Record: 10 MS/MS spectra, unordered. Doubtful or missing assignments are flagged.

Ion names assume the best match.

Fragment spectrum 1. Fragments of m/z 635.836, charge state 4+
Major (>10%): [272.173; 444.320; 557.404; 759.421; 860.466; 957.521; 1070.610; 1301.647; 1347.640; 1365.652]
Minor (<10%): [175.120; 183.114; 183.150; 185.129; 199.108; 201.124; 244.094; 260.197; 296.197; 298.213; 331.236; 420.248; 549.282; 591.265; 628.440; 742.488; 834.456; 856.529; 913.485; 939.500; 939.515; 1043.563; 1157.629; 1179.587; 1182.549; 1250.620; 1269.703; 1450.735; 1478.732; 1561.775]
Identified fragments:
ion	m/z
y2 +LK	260.197
y3 +A	331.236
y4 +L	444.320
y5 +L	557.404
y6 +A	628.440
y7 +N	742.488
y8 +N	856.529
b2 +AL	185.129
Ranked matches:
- ALGLQH(+57.02)LTM(+15.99)MDADITNNALLALK - 10%
- ALGLQHLTM(+15.99)M(+57.02)DADITNNALLALK - 10%
- ALGLQHLTM(+15.99)MD(+57.02)ADITNNALLALK - 5%
- ALGLQHLTM(+15.99)MDAD(+57.02)ITNNALLALK - 5%
The site of the modification is ambiguous.

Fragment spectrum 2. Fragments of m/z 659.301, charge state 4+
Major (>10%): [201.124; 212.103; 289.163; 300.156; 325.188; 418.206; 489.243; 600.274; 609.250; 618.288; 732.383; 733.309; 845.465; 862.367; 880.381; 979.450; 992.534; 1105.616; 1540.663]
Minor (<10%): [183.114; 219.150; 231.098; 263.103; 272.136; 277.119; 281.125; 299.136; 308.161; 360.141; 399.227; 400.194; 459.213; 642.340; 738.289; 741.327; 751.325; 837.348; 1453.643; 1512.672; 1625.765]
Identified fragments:
ion	m/z
y2 +NR	289.163
y3 +E	418.206
y4 +A	489.243
y5 +E	618.288
y6 +D	733.309
y7 +F	880.381
y8 +V	979.450
b3 +GLE	300.156
b4 +V	399.227
y2-NH3	272.136
y3-H2O	400.194
y5-H2O	600.274
y7-H2O	862.367
VT-H2O internal	183.114
VT internal	201.124
PN internal	212.103
TE internal	231.098
FD internal	263.103
FE internal	277.119
SPN-H2O internal	281.125
SPN internal	299.136
EVTE internal	459.213
Ranked matches:
- GLEVTEEVFESPNSIVFDEAENR + an aluminium ion in place of three protons (+23.958 Da) (site open) - 40%

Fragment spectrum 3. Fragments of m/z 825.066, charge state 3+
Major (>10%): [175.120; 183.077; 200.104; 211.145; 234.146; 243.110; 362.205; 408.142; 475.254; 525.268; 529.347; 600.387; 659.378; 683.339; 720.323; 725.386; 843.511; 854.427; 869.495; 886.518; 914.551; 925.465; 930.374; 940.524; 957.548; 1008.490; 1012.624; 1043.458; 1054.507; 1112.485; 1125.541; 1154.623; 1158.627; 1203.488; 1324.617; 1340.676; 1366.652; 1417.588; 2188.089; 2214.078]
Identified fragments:
ion	m/z
y1 +R	175.120
y5	529.347
y6 +A	600.387
y8 +DK(+43.01)	886.518
y9 +A	957.548
b7	930.374
b8 +L	1043.458
b9 +C(+57.02)	1203.488
b11 +VD	1417.588
y8-NH3	869.495
y9-NH3	940.524
y11-NH3	1154.623
Ranked matches:
- HEHYFDTLC(+57.02)VDVADK(+43.01)AAVLAR - 40%

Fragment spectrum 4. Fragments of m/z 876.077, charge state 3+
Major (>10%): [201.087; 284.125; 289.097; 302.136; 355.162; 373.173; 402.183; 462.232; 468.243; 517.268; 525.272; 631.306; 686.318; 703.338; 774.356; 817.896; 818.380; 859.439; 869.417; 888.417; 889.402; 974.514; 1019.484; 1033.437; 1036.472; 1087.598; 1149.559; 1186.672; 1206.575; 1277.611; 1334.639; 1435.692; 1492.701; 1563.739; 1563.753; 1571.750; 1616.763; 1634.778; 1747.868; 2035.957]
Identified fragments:
ion	m/z
y5	517.268
y6 +N	631.306
y8 +QE	888.417
b9	1033.437
Ranked matches:
- SAVEQQM(+15.99)NELLSDYLQENPSDAK via the M+1 peak - 55%

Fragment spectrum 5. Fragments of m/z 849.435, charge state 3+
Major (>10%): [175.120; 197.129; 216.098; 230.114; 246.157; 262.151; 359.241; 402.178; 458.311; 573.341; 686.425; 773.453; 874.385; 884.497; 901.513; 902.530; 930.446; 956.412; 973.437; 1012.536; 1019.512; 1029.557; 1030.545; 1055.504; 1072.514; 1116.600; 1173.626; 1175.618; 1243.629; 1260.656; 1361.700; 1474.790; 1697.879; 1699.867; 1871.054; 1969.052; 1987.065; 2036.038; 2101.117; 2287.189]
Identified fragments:
ion	m/z
y1 +R	175.120
y2 +A	246.157
y3 +L	359.241
y4 +V	458.311
y5 +D	573.341
y6 +L	686.425
y7 +S	773.453
y8 +Q	901.513
y10 +SQ	1116.600
y11 +G	1173.626
y12 +S	1260.656
y13 +T	1361.700
y14 +I	1474.790
b4	402.178
b8	874.385
b9 +V	973.437
b10 +V	1072.514
y8-NH3	884.497
y9-NH3	1012.536
y12-NH3	1243.629
b9-NH3	956.412
SQ internal	216.098
Ranked matches:
- GIAC(+57.02)K(+43.01)ADDVVITSGSQQSLDVLAR - 90%
Elemental formula: C105H180N32O39S; Calculated mass: 2545.2806 Da; Bonds covered: 16 of 23; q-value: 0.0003

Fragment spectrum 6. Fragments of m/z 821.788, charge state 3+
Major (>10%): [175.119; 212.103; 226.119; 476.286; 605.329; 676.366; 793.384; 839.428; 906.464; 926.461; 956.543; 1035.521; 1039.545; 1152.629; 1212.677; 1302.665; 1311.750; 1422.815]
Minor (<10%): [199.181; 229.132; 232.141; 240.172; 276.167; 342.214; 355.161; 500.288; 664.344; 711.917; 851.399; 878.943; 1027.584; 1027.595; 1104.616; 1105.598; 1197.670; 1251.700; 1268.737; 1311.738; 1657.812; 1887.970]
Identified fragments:
ion	m/z
y1 +R	175.119
y2 +T	276.167
y4 +SI	476.286
y5 +E	605.329
y6 +A	676.366
y7 +Y	839.428
y8 +S	926.461
y9 +L	1039.545
y10 +L	1152.629
y11 +V	1251.700
b5	500.288
b10	1027.595
b12 +GQ	1212.677
b13 +V	1311.738
b2-NH3	226.119
Ranked matches:
- KNTGVK(+43.01)LTAAGQVLLSYAESITR - 90%
Elemental formula: C107H183N31O35; Calculated mass: 2462.3493 Da; Bonds covered: 12 of 22; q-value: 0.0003

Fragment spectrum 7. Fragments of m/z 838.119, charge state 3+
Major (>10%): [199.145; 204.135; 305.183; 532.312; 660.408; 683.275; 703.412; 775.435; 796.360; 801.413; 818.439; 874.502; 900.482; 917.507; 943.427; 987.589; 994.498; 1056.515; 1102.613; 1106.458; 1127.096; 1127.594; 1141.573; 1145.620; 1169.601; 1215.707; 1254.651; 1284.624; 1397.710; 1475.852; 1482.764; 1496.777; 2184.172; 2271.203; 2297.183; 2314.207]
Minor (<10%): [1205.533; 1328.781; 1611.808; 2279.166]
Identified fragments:
ion	m/z
y2 +GK	204.135
y3 +T	305.183
y5 +NL	532.312
y6 +K(+43.01)	703.412
y7 +D	818.439
y8 +V	917.507
y10 +DL	1145.620
y21	2314.207
b2 +VV	199.145
b10	994.498
b11 +F	1141.573
b12 +L	1254.651
b14 +LD	1482.764
y7-NH3	801.413
y8-NH3	900.482
y21-NH3	2297.183
Ranked matches:
- VVSGGTENHLFLLDLVDK(+43.01)NLTGK - 85%
Elemental formula: C111H182N30O36; Calculated mass: 2511.3333 Da; Bonds covered: 12 of 22; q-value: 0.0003

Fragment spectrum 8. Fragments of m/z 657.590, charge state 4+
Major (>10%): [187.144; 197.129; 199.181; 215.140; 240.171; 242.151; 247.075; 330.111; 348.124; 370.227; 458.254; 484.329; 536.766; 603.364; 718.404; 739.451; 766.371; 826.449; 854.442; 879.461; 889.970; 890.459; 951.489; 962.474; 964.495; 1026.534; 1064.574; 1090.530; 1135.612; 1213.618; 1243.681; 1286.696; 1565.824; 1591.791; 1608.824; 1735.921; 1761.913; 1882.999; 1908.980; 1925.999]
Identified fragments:
ion	m/z
y5	603.364
y11	1286.696
y14 +GQH	1608.824
y16^2 +GI	889.970
y17 +F	1925.999
b2 +MD	247.075
b3 +T	348.124
y14-NH3	1591.791
y16-NH3	1761.913
y17-NH3	1908.980
b3-H2O	330.111
LAG internal	242.151
Ranked matches:
- MDTLAGIFGIGQHPKGDK(+43.01)DPFALR - 20%
- MDTLAGIFGIGQHPK(+43.01)GDKDPFALR - 10%
The site of the modification is ambiguous.

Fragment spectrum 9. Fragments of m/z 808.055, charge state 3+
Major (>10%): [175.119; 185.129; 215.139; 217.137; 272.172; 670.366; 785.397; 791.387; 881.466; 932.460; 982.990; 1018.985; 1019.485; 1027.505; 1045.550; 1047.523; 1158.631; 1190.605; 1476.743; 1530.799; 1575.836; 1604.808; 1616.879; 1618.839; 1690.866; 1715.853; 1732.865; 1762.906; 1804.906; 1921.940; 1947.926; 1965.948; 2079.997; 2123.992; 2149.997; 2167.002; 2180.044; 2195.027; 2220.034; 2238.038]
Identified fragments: no ion series assigned
Ranked matches: unknown

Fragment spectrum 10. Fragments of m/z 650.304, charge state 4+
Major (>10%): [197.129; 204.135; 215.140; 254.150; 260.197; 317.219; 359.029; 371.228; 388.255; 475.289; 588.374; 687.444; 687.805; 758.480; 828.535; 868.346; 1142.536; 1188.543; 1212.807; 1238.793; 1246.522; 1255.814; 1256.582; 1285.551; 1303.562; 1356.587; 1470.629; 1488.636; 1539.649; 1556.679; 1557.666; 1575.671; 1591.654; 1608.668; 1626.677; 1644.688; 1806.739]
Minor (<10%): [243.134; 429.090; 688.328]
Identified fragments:
ion	m/z
y2 +GK	204.135
y3 +I	317.219
y4 +A	388.255
y5 +S	475.289
y6 +L	588.374
y7 +V	687.444
y8 +A	758.480
b2 +EI	243.134
y4-NH3	371.228
b14-H2O	1575.671
a2	215.140
Ranked matches:
- EIGYVHSDM(+57.02)GFDANSC(+57.02)AVLSAIGK - 10%
- EIGYVH(+57.02)SDMGFDANSC(+57.02)AVLSAIGK - 10%
- EIGYVHSD(+57.02)MGFDANSC(+57.02)AVLSAIGK - 5%
- EIGYVHSDMGFD(+57.02)ANSC(+57.02)AVLSAIGK - 5%
The site of the modification is ambiguous.

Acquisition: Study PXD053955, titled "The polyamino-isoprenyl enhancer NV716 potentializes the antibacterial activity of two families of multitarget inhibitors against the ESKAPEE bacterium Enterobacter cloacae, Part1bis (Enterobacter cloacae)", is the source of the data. The sample was prepared from Enterobacter cloacae. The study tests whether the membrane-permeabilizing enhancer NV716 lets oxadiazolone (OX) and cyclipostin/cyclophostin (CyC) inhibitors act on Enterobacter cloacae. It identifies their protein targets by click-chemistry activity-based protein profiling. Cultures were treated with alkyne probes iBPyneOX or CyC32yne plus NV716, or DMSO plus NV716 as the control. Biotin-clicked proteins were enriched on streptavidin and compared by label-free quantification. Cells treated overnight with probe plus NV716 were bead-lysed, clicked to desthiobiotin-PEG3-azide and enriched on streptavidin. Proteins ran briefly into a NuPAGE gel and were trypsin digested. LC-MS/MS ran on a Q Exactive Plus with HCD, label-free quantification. Proteolysis: trypsin. MS/MS acquired on Q Exactive Plus. Where isotope peaks gave a fragment's charge, it was converted to its singly charged m/z.